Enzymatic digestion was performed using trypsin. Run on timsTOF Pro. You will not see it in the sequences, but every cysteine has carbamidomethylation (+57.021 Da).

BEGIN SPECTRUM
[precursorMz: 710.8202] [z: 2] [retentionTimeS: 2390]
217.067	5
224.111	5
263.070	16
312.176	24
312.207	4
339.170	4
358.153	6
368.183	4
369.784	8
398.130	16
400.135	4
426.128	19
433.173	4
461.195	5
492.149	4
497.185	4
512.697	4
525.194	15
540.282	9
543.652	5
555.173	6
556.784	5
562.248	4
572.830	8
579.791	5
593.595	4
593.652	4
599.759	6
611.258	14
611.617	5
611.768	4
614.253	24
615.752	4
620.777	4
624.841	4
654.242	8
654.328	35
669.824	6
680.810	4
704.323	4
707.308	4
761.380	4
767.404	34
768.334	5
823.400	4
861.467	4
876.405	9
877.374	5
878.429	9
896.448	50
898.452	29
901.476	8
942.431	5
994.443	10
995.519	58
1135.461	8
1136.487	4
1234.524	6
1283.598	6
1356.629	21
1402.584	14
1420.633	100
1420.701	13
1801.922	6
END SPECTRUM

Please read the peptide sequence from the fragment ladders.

With m/z 710.8202 and charge 2+, the precursor has a neutral mass of 1419.626 Da.

y-ion ladder, read starting at the C-terminus, from H2O plus a proton (19.018):
y2 312.176: +293.158 = possibly H + R
y4 540.282: +228.106 = possibly D + L/I, or E + V, or M + P
y5 654.328: +114.046 = N
y6 767.404: +113.076 = L/I
y7 896.448: +129.044 = E
y8 995.519: +99.071 = V
From the end of the y ladder to the whole peptide (MH+): 425.11 = a gap, not read here

With a proton (1.007) as the starting point, the b ladder from the N-terminus reads:
b2 263.070: +262.063 = possibly D + M(+15.99), or M + M
b3 426.128: +163.058 = Y
b4 525.194: +99.066 = V
b5 654.242: +129.048 = E
b 994.443: +340.201 = a gap, not read here
The last b ion falls 408.18 short of MH+ minus water, which corresponds to a gap, not read here

From b 994.443, y 540.282 and the neutral mass: 113.08 = L/I
From b 994.443, y 312.176 and the neutral mass: 115.02 = D

These singly charged ions give only part of the sequence: (262.063 Da)YVELNLD(293.158 Da). Mass does not tell L from I, so L stands for either.

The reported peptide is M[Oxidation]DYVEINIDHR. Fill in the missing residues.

M[Oxidation]D weighs 262.062, for the gap of 262.063.
HR weighs 293.160, for the gap of 293.158.
Its calculated mass is 1419.645 Da, and the precursor gives 1419.626.

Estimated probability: 0.99
Ions assigned: precursor 1420.633; y8 995.519; y7 896.448; y5 654.328; y6 767.404; y2 312.176; b3 426.128; a3 398.130; b2 263.070; b4 525.194; b8 994.443; y7-18 878.429; y4 540.282; b5 654.242; y9(2+) 579.791; b4-64 461.195